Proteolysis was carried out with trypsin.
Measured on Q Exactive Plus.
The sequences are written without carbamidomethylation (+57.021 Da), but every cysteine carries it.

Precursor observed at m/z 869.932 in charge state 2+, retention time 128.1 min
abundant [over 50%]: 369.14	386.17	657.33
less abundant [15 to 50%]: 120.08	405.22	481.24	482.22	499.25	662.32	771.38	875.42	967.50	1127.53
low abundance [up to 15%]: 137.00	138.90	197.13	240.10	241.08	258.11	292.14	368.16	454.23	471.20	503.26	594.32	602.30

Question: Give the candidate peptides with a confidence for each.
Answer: QEQLICPVNPGHLSF [confident]

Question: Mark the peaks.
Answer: 120.08 [Imm-F] | 197.13 [internal PV] | 240.10 [b2-18] | 241.08 [b2-17] | 258.11 [b2] | 292.14 [internal PGH] | 368.16 [b3-18] | 369.14 [b3-17] | 386.17 [b3] | 405.22 [internal PGHL] | 481.24 [b4-18] | 482.22 [b4-17] | 499.25 [b4] | 503.26 [y4] | 594.32 [b5-18] | 602.30 [internal PVNPGH] | 657.33 [y6] | 771.38 [y7] | 967.50 [y9] | 1127.53 [y10]

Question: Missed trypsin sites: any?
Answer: There are none.

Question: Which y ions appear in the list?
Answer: y4, y6, y7, y9 and y10.

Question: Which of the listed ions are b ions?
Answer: b2, b3 and b4.